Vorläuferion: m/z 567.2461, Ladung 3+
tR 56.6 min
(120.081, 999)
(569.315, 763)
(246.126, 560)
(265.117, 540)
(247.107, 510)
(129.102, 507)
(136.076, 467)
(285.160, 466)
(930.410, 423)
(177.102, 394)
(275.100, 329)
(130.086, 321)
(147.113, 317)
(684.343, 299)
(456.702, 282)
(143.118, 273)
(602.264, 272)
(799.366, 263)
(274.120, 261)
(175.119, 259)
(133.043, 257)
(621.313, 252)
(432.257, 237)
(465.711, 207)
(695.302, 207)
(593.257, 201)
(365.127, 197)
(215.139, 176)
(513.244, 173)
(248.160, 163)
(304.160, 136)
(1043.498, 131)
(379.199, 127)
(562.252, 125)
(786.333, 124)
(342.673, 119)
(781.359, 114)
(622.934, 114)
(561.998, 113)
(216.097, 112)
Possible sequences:
  EYGFC[Carbamidomethyl]IMDN[Deamidated]HKER (0.99)
Modified residues: carbamidomethylation on C5 and deamidation on N9
Theoretical neutral mass: 1698.7130 Da
Matched intensity: 69%
From protein: DNA topoisomerase 1 (TOP1, P11387)
Protein's organism: Homo sapiens
Order not fixed by the main ion series: E1-F4
Ion assignments:
imm F 120.081
imm C(cam) 133.043
imm Y 136.076
y1 175.119
int(C[Carbamidomethyl]I-CO) 246.126
a2 265.117
int(C[Carbamidomethyl]I) 274.120
b2-H2O 275.100
y4^2 285.160
y2 304.160
y5^2 342.673
int(GFC[Carbamidomethyl]) 365.127
y3 432.257
y7-H2O^2 456.702
y7^2 465.711
y8-H2O^2 513.244
y4 569.315
y9-H2O^2 593.257
y9^2 602.264
y5 684.343
y11-H2O^2 695.302
y6-H2O 781.359
y6 799.366
y7 930.410
y8 1043.498

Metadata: The sample was obtained from Homo sapiens. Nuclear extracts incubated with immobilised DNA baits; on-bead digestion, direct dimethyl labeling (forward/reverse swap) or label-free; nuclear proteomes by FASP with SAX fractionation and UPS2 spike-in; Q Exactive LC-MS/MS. Sample conditions: strain: K562; treatment: none (nuclear proteome); extract: nuclear extract, FASP digest; method: label-free, SAX fractionation; fraction: SAX pH 5. The protease here was trypsin. Dissociation method: HCD.